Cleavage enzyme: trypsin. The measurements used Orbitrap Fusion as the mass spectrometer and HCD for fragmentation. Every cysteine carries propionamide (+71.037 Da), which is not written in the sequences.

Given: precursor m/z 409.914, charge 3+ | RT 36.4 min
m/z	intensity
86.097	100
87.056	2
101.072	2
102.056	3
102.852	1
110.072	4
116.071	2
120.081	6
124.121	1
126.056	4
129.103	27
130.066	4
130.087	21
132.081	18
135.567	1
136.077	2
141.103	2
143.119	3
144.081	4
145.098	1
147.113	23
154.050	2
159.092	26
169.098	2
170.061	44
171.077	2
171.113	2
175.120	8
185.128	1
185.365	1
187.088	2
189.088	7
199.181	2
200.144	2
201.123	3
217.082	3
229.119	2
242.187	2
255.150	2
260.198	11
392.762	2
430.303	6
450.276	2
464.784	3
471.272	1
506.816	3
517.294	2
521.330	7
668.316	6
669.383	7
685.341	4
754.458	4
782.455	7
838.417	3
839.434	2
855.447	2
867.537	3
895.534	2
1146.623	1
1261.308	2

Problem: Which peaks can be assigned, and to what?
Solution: 147.113 y1 +K, 260.198 y2 +I, 430.303 y4 +GI, 464.784 y8^2, 521.330 y9^2 +L, 685.341 b5, 855.447 b7 +LG, 129.103 y1-18, 130.087 y1-17, 242.187 y2-18, 754.458 y7-18, 668.316 b5-17, 838.417 b7-17, 143.119 internal LG-28, 171.113 internal LG, 86.097 imm(L/I), 87.056 imm(N), 159.092 imm(W)

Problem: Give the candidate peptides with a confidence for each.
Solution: WLRDNLGIIK
Certainty: 99%

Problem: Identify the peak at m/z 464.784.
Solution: m/z 464.784 is labelled y8^2, which refers to the last 8 residues (RDNLGIIK), charge 2+.